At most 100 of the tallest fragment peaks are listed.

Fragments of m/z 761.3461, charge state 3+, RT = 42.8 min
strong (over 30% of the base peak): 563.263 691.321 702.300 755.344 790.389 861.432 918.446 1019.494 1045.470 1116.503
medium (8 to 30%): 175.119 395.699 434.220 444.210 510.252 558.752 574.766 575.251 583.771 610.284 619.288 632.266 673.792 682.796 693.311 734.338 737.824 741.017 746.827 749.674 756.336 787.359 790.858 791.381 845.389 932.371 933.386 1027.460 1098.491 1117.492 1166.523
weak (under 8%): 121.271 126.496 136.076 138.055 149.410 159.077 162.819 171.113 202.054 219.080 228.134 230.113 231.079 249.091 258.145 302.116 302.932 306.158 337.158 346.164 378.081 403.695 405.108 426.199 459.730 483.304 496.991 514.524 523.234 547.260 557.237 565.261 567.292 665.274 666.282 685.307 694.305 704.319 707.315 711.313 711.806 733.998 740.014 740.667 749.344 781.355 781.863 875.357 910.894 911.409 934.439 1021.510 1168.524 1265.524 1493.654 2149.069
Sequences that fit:
#1 IGSGEMGAGDGLAM(+15.99)TGAVQEQMR (99%)
Modifications: oxidation on M14 | Elemental formula: C90H152N28O35S3 | Calculated mass: 2281.0137 Da | Matched intensity: 68% | Bonds covered: 18 of 22 | Source protein: CDC42 small effector protein 1 (CDC42SE1, Q9NRR8) | Observed mass: 2281.016 Da
Peak annotations:
ion	m/z
int(TG)	159.077
b2	171.113
y1	175.119
int(AM(+15.99))	219.080
int(VQ)	228.134
int(TGA)	230.113
int(M(+15.99)T-18)	231.079
int(M(+15.99)T)	249.091
b3	258.145
y2	306.158
y5-18(2+)	337.158
y5(2+)	346.164
y6(2+)	395.699
b5-18	426.199
y3	434.220
b5	444.210
y8(2+)	459.730
y9(2+)	510.252
a6	547.260
b6-18	557.237
y4	563.263
y10-18(2+)	574.766
b6	575.251
y10(2+)	583.771
y11-18(2+)	610.284
y11(2+)	619.288
b7	632.266
b8-18	685.307
y5	691.321
prec-64(3+)	740.014
prec-18(3+)	755.344
y15-18(2+)	781.355
y15-18(2+) iso1	781.863
y6	790.389
y17-18(2+)	845.389
y7	861.432
b10	875.357
y18-17(2+)	911.409
y8	918.446
b11	932.371
y9	1019.494
b12-18	1027.460
b12	1045.470
b13-18	1098.491
b13	1116.503
y10	1166.523

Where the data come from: Taxon: Homo sapiens. MS2 fragmentation method: HCD.